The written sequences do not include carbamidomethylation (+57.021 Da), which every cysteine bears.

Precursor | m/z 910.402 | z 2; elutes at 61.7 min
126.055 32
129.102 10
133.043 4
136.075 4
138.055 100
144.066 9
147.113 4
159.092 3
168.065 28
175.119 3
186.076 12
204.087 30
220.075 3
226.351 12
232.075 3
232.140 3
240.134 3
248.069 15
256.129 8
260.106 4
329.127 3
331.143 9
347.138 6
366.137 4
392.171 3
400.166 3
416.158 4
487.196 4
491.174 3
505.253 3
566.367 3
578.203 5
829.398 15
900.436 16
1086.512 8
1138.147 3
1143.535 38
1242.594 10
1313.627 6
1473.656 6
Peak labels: 175.119 y1; 232.140 y2; 392.171 y3; 505.253 y4; 829.398 y8; 900.436 y9; 1086.512 y10; 1143.535 y11; 1242.594 y12; 1313.627 y13; 1473.656 y14; 248.069 b2; 347.138 b3; 578.203 b5; 329.127 b3-H2O; 220.075 a2; 331.143 int. VCA; 491.174 int. CVCA; 133.043 imm(C(cam)); 159.092 imm(W)
Sequence: SCVCAVGWAGN[-17.0265]GILCGR [0.70]
Neutral mass: 1818.789 Da

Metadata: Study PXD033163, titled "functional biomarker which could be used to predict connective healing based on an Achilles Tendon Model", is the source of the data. The sample under study is from Homo sapiens. Recorded for this sample: material: Achilles tendon biopsy; clinical group: acute Achilles tendon rupture; method: C18 nanoLC, Q Exactive HF, data-dependent HCD. Proteolytic enzyme: trypsin. The spectra were recorded with HCD fragmentation.